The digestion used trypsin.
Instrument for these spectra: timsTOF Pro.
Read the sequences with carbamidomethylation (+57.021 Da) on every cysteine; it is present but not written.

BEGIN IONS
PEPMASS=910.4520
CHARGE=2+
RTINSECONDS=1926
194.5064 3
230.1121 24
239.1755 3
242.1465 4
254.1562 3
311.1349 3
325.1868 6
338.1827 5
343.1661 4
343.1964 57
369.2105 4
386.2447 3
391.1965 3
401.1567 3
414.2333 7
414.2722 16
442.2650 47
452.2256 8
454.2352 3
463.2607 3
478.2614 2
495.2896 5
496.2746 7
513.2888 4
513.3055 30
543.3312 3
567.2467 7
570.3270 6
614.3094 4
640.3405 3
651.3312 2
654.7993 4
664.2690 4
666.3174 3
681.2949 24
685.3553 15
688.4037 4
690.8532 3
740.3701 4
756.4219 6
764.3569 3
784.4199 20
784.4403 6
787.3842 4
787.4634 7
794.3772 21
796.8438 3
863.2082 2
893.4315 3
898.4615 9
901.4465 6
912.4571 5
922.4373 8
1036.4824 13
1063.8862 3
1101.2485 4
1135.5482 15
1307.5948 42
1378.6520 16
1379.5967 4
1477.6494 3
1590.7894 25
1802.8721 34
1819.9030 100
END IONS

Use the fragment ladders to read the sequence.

The uncharged mass of the precursor at m/z 910.4520 (2+) is 1818.889 Da.

Stepping through the y ions from the C-terminus, beginning from water plus a proton (19.018):
y2 338.1827: +319.1649 = a gap consistent with R + Y
y? 452.2256: +114.0429 = a mass that would fit N, or G + G
y? 567.2467: +115.0211 = D
y? 681.2949: +114.0482 = N
y? 794.3772: +113.0823 = L/I
y? 922.4373: +128.0601 = Q
y? 1036.4824: +114.0451 = N
y? 1135.5482: +99.0658 = V
y? 1307.5948: +172.0466 = a gap consistent with D + G
y? 1590.7894: +283.1946 = a gap, not read here
How far from the last y ion to MH+? 229.11 = a gap consistent with Q + T

From the N-terminus, the b series, with one proton (1.007) as its origin:
b2 230.1121: +229.1048 = a gap consistent with Q + T
b3 343.1964: +113.0843 = L/I
b4 442.2650: +99.0686 = V
b5 513.3055: +71.0405 = A
b6 570.3270: +57.0215 = G
b7 685.3553: +115.0283 = D
b8 784.4199: +99.0646 = V
b9 898.4615: +114.0416 = N

Sequence with mass gaps: [229.1048 Da]LVAGDVNQLND[114.0429 Da][319.1649 Da]. I and L are not distinguished.

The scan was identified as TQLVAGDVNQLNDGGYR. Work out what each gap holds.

The gap of 229.1048 is TQ, calculated 229.106.
The gap of 114.0429 is GG, calculated 114.043.
The gap of 319.1649 is YR, calculated 319.164.
Total: 1818.886 Da calculated, 1818.889 Da from the precursor.

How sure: very strong
Assigned peaks: 230.1121: b2, 325.1868: b3-H2O, 338.1827: y2, 343.1964: b3, 414.2722: a4, 442.2650: b4, 452.2256: y4, 495.2896: b5-H2O, 496.2746: b5-NH3, 513.3055: b5, 567.2467: y5, 570.3270: b6, 664.2690: y6-NH3, 681.2949: y6, 685.3553: b7, 756.4219: a8, 784.4199: b8, 787.3842: y15-NH3++, 794.3772: y7, 898.4615: b9, 901.4465: precursor-H2O++, 922.4373: y8, 1036.4824: y9, 1135.5482: y10, 1307.5948: y12, 1378.6520: y13, 1590.7894: y15, 1819.9030: precursor